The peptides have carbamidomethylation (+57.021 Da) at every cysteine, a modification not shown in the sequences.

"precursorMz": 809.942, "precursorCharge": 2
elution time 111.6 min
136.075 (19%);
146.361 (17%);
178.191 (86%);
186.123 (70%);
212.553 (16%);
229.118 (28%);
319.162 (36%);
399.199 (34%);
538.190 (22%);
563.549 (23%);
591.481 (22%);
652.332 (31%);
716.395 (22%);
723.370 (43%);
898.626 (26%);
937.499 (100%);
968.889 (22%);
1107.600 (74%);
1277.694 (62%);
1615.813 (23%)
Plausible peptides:
  NVQGLGITIAGYIGDK, probable
Modified residues: none
Matched intensity: 61%
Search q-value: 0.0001
Protein match: Multiple PDZ domain protein (MPDZ, O75970)
Protein positions: 383-398
Protein's organism: Homo sapiens
Order taken from the database: N1-Q3, G6-I7, T8-I9, G11-I13, G14-K16
Labelled peaks: 937.50 [y9]; 1107.60 [y11]; 186.12 [a2]; 1277.69 [y13]; 723.37 [y7]; 319.16 [y3]; 399.20 [b4]; 652.33 [y6]; 136.08 [imm(Y)]

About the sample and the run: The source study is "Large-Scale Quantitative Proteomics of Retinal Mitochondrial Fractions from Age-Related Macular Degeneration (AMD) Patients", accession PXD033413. The sample comes from Homo sapiens. Sample details: material: retinal pigment epithelium, organelle-enriched fraction; clinical group: no AMD (Minnesota Grading System stage 1). Proteolytic enzyme: trypsin. Instrument = Orbitrap Fusion Lumos.